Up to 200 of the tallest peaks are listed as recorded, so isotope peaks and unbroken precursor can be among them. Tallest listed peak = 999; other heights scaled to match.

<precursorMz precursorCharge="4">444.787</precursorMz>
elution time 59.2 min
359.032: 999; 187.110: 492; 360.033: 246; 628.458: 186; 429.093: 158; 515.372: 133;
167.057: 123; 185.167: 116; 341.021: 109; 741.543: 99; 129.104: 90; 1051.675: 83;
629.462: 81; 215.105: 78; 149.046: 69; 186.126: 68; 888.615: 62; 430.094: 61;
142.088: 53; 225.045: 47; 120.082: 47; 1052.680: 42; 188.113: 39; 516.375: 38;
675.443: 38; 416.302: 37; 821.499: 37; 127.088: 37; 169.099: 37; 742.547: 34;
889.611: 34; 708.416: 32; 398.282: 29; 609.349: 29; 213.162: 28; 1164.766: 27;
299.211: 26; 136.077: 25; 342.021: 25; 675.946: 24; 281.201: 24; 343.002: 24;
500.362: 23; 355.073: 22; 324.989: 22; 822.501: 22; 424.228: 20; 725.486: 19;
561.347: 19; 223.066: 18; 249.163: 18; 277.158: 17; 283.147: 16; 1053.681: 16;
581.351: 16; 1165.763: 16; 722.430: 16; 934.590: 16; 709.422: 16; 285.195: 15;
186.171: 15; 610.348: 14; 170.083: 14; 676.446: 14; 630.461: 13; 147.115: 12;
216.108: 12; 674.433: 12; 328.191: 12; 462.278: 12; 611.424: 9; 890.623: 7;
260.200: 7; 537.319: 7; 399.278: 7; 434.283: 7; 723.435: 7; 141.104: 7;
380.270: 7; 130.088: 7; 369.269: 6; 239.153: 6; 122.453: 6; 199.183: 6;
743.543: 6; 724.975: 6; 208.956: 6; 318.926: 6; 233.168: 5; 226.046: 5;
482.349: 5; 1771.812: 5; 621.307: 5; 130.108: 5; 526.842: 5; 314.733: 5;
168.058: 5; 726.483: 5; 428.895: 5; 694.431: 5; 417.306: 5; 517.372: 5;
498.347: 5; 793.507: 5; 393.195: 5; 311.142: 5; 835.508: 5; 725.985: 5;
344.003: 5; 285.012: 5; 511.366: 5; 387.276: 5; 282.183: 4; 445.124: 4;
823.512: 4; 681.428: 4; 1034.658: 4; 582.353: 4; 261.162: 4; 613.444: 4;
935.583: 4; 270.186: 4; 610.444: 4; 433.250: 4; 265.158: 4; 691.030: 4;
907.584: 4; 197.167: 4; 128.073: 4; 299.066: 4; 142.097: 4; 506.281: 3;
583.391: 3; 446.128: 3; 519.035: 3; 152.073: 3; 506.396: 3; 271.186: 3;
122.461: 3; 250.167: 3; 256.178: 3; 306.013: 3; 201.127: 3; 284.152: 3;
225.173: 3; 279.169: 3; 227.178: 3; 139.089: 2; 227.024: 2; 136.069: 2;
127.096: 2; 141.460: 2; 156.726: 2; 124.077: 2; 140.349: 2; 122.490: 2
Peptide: DVIVGKIYFLLVRIK (near certain, 99%)
Modifications: none
Bond coverage: 12 of 14
Precursor neutral mass: 1775.119 Da
Residues whose order the peaks leave open: D1-V2, G5-K6
Assignments:
* 187.11 = a2
* 628.46 = y5
* 515.37 = y4
* 741.54 = y6
* 129.10 = y1-H2O
* 1051.68 = y8
* 629.46 = y5+i
* 215.11 = b2
* 888.62 = y7
* 120.08 = imm(F)
* 1052.68 = y8+i
* 188.11 = a2+i
* 516.38 = y4+i
* 675.44 = y11²⁺
* 416.30 = y3
* 742.55 = y6+i
* 889.61 = y7+i
* 398.28 = internal IVGK
* 1164.77 = y9
* 299.21 = internal GKI
* 136.08 = imm(Y)
* 675.95 = y11²⁺+i
* 424.23 = internal IYF
* 1053.68 = y8+2i
* 1165.76 = y9+i
* 285.20 = internal VGK
* 676.45 = y11²⁺+2i
* 630.46 = y5+2i
* 147.12 = y1
* 216.11 = b2+i
* 328.19 = b3
* 462.28 = internal GKIY
* 890.62 = y7+2i
* 260.20 = y2
* 399.28 = y3-NH3
* 130.09 = y1-NH3
* 743.54 = y6+2i
* 724.98 = y12²⁺
* 482.35 = internal LLVR
* 130.11 = y1-H2O+i
* 314.73 = y5²⁺
* 417.31 = y3+i
* 498.35 = y4-NH3
* 1034.66 = y8-NH3
* 270.19 = internal IVG

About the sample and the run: This one is from Homo sapiens. Digestion protease: trypsin. Precursors were fragmented using HCD.